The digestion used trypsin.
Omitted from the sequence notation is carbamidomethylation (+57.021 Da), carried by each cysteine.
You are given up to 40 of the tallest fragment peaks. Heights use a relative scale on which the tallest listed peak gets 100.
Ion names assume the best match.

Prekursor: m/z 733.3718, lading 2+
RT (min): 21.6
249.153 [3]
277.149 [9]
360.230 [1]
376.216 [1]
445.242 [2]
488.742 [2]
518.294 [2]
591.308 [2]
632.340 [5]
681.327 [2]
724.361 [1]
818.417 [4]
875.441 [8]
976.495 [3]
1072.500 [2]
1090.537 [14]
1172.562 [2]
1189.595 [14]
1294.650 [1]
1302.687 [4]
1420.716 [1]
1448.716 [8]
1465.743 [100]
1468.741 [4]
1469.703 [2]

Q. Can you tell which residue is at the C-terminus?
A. Arginine, i.e. R.

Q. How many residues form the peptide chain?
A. 13 amino acid residues.

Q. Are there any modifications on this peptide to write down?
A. None.

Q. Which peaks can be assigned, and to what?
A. 360.23 [y3], 518.29 [y5], 632.34 [y6], 818.42 [y7], 875.44 [y8], 976.50 [y9], 488.74 [y9 2+], 1090.54 [y10], 1189.60 [y11], 1302.69 [y12], 277.15 [b2], 376.22 [b3], 591.31 [b5], 1072.50 [y10-H2O], 1172.56 [y11-NH3], 249.15 [a2], 724.36 [p-H2O 2+], 1465.74 [p]

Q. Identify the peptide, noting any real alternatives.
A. YLVNTGWNGTGKR
How sure: secure

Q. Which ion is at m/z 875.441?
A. For m/z 875.441, the assignment is y8: the last 8 residues (GWNGTGKR), charge 1+.